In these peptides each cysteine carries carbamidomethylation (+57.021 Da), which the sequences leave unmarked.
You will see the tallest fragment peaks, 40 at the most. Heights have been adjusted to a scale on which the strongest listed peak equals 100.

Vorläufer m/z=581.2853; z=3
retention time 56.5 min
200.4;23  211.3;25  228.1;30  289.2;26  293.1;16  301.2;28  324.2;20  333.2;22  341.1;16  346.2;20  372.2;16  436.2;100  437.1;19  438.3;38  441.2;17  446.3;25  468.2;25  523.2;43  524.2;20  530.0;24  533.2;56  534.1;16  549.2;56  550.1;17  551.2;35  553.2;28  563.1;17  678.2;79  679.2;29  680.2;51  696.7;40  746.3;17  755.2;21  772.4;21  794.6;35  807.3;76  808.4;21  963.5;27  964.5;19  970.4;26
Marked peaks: y3 436.2, y5 678.2, y6 807.3, y4 549.2, b10²⁺ 533.2, b2 228.1, y5 iso1 679.2, y2 289.2, y7 970.4, b5-NH3 or b9²⁺ 468.2, y6 iso1 808.4, b8 772.4, y3 iso1 437.1, y4 iso1 550.1, b4 372.2
First choice: NLGSLTDAYEEIFNR (prob. 99%)
Calculated monoisotopic mass: 1740.8319 Da
Precursor mass error: +1.3 ppm
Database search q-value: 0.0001
Species: Bacillus subtilis

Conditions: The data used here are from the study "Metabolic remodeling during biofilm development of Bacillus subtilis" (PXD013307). Sampled organism(s): Bacillus subtilis subsp. subtilis NCIB 3610 = ATCC 6051 = DSM 10. Conditions of this sample: strain: NCIB 3610; material: pellicle biofilm cells; time: 32 h. For digestion, trypsin was used. Fragmented by HCD. The fragment scans are low resolution (about ±0.5 m/z).